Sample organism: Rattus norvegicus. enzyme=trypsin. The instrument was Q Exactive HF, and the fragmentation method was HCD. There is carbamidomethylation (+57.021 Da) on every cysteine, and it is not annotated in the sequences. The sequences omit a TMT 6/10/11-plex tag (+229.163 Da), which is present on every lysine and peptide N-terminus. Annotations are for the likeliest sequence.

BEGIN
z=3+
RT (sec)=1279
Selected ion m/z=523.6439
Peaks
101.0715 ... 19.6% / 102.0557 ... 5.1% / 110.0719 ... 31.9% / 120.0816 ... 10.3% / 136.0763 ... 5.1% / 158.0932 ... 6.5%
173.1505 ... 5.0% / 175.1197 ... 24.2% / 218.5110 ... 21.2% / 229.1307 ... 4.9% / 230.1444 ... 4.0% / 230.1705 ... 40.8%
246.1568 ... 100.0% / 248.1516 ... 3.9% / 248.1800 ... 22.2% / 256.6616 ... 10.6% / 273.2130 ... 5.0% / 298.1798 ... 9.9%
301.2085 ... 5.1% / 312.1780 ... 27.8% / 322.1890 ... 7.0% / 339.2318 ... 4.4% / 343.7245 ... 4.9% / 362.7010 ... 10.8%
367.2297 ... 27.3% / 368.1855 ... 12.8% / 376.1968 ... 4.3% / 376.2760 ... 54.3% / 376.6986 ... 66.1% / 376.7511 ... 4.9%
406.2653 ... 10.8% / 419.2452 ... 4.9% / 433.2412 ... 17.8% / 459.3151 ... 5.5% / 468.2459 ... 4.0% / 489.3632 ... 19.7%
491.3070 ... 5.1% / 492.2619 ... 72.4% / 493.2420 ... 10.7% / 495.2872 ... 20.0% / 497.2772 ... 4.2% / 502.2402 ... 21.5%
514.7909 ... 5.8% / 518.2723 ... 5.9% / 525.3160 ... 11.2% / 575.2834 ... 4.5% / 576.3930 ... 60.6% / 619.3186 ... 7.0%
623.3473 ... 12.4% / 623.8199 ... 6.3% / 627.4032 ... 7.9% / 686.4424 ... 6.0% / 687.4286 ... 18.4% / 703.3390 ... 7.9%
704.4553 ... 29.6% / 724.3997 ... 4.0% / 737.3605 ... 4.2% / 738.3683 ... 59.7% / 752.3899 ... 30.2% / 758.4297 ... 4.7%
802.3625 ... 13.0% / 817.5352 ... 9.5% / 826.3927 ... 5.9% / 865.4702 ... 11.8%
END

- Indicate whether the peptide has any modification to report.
  No, there is none to report.

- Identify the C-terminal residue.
  It is lysine (K).

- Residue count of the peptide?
  Its length is 9 residues.

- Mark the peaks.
  y1 at 376.2760 | y2 at 489.3632 | y3 at 576.3930 | y4 at 704.4553 | y5 at 817.5352 | b1 at 367.2297 | b2 at 495.2872 | b3 at 623.3473 | b3(2+) at 312.1780 | b4 at 752.3899 | b4(2+) at 376.6986 | b5 at 865.4702 | b5(2+) at 433.2412 | y4-H2O at 686.4424 | y4-NH3 at 687.4286 | y4-H2O(2+) at 343.7245 | b4-NH3(2+) at 368.1855 | a1 at 339.2318 | a4 at 724.3997 | immonium Q at 101.0715 | immonium E at 102.0557 | immonium H at 110.0719 | tag ion at 230.1705

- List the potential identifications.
  HQQELQSLK
Probability: 0.99
Further peaks fit a co-eluting peptide: NCAQFVTGSQAR, charge 3, m/z 523.27; its peaks: y1 at 175.1197 | y2 at 246.1568 | y5 at 518.2723 | b3 at 575.2834 | y6 at 619.3186 | b4 at 703.3390